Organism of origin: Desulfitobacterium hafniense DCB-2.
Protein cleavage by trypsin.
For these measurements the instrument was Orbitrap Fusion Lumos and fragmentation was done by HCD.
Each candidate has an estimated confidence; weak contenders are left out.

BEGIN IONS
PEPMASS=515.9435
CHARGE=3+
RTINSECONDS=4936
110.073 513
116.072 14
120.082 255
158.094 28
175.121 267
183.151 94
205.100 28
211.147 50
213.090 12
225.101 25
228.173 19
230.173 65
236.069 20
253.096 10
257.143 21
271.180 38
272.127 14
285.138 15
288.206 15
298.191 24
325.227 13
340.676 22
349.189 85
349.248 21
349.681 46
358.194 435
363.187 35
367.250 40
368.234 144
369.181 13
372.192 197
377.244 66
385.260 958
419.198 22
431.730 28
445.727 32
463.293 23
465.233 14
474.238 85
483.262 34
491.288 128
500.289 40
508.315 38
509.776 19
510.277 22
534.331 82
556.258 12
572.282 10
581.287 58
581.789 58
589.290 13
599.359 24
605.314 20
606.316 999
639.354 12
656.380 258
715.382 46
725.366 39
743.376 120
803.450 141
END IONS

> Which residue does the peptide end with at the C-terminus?
The residue is arginine (R).

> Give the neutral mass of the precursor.
Subtract 1.00728 from the m/z and multiply the result by 3: 1544.809 Da.

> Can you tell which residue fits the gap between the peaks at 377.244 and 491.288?
The separation is 114.044, consistent with asparagine (N) at residue mass 114.043.

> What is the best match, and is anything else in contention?
[TMT6plex]-FNDHFGVDPIR - 99%

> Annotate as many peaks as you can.
606.32 -> b3 | 385.26 -> y3 | 110.07 -> imm. H | 175.12 -> y1 | 656.38 -> y6 | 120.08 -> imm. F | 372.19 -> b4(2+) | 368.23 -> y3-NH3 | 803.45 -> y7 | 491.29 -> b2 | 743.38 -> b4 | 183.15 -> internal PI-CO | 474.24 -> b6(2+) | 377.24 -> b1 | 230.17 -> tag ion | 581.79 -> b8(2+)+i | 581.29 -> b8(2+) | 211.15 -> internal PI | 715.38 -> a4 | 500.29 -> y4 | 367.25 -> y3-H2O | 725.37 -> b4-H2O | 271.18 -> y2-NH3 | 363.19 -> b4-H2O(2+) | 483.26 -> y4-NH3 | 445.73 -> b5(2+) | 158.09 -> y1-NH3 | 205.10 -> internal FG | 225.10 -> internal DH-CO | 599.36 -> y5 | 463.29 -> a2 | 419.20 -> internal FGVD | 257.14 -> internal HF-CO | 349.25 -> a1 | 285.14 -> internal HF | 288.21 -> y2 | 272.13 -> internal GVD | 465.23 -> b6-H2O(2+) | 369.18 -> internal GVDP | 589.29 -> b3-NH3 | 639.35 -> y6-NH3 | 213.09 -> internal DP | 253.10 -> internal DH | 572.28 -> b8-H2O(2+)

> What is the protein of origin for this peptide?
Penicillin-binding protein 1A (Dhaf_0235, B8G0N4), residues 109 to 119.

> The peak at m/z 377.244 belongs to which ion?
The signal at m/z 377.244 is annotated b1: the first residue (F), charge 1+.

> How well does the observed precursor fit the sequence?
From the calculated m/z, 515.9386, an error of +9.6 ppm follows.

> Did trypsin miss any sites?
None present.